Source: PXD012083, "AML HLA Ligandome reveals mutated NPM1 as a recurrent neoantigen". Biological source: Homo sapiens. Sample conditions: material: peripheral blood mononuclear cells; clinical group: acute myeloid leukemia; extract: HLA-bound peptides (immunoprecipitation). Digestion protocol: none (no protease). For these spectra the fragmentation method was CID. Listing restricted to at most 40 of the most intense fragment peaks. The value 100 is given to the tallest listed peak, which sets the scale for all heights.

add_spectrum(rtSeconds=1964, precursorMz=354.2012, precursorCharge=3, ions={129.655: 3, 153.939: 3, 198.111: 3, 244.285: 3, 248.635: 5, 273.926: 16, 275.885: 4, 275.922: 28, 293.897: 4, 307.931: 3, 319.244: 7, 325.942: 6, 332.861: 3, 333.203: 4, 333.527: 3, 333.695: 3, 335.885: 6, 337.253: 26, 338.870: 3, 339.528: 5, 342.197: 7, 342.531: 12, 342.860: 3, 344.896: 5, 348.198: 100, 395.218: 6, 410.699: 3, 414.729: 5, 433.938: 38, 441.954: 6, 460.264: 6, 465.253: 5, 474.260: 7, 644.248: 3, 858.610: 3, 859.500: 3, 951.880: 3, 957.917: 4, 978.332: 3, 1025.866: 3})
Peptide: TRHTGFKTL
Probability correct: 0.95
Elemental formula: C47H77N15O13; Precursor error: -0.7 ppm; Bond coverage: 4 of 8; Protein match: ARL14 effector protein (ARL14EP, Q8N8R7); Protein positions: 23-31; Protein's organism: Homo sapiens; Residues the ladder does not order: T1-H3, G5-K7
What each peak is: [(333.70, "y6++"), (395.22, "b3"), (198.11, "b3++"), (248.64, "b4++"), (414.73, "b7++"), (465.25, "b8++"), (348.20, "prec-H2O+++")]